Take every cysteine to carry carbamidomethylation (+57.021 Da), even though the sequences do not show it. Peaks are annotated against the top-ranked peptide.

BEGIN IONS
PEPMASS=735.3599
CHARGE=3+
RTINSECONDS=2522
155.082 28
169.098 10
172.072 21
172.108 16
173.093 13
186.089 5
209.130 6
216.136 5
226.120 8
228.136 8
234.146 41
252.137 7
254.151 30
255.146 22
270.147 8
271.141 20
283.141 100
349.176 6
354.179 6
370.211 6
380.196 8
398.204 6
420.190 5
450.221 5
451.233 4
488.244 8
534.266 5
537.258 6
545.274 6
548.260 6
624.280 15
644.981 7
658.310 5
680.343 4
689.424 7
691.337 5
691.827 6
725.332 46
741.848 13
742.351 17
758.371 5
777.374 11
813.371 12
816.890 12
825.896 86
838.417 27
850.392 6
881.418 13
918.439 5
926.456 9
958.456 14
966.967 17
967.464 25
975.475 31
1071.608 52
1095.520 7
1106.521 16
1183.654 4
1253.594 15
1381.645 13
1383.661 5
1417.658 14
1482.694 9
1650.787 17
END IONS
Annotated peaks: 234.15 is y2 +SK; 349.18 is y3 +D; 450.22 is y4 +T; 537.26 is y5 +S; 624.28 is y6 +S; 725.33 is y7 +T; 838.42 is y8 +I; 975.48 is y9 +H; 488.24 is y9++; 1106.52 is y10 +M; 1253.59 is y11 +F; 1381.65 is y13 +GA; 691.34 is y13++; 1482.69 is y14 +T; 741.85 is y14++; 777.37 is y15++ +A; 1650.79 is y16 +P; 825.90 is y16++; 918.44 is y18++ +GQ; 966.97 is y19++ +P; 644.98 is y19+++; 173.09 is b2 +AT; 216.14 is y2-H2O; 958.46 is y9-NH3; 816.89 is y16-H2O++; 881.42 is y17-NH3++; 155.08 is b2-H2O; 254.15 is b3-H2O; 169.10 is internal PA; 186.09 is internal GQ; 226.12 is internal QP; 252.14 is internal PAT-H2O; 270.15 is internal PAT; 283.14 is internal PGQ; 354.18 is internal GQPA; 380.20 is internal PGQP; 398.20 is internal QPAT; 451.23 is internal PGQPA; 545.27 is internal PATGAF; 742.35 is y14++ isotope; 967.46 is y19++ isotope
Shortlist:
1. ATVPGQPATGAFMHITSSTDSK (99%)
Mods: none | Bonds covered: 17 of 21 | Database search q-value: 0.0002 | From protein: Copper chaperone PCu(A)C (PSPTO_2609, Q882L7) | Residues: 38-59 | Measured neutral mass: 2203.058 Da | Order not shown by the fragments: A1-T2, G5-Q6, G10-A11, S21-K22

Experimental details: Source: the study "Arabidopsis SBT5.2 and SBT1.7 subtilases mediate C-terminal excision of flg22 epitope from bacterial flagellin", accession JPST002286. Recorded for this sample: organism: Arabidopsis thaliana; strain: Columbia; material: submerged culture medium; genotype: wild type; medium: B5 liquid medium with 1% sucrose; extract: Lys-C/trypsin digest. Digestion enzyme: trypsin. MS instrument: Q Exactive | fragmentation: HCD.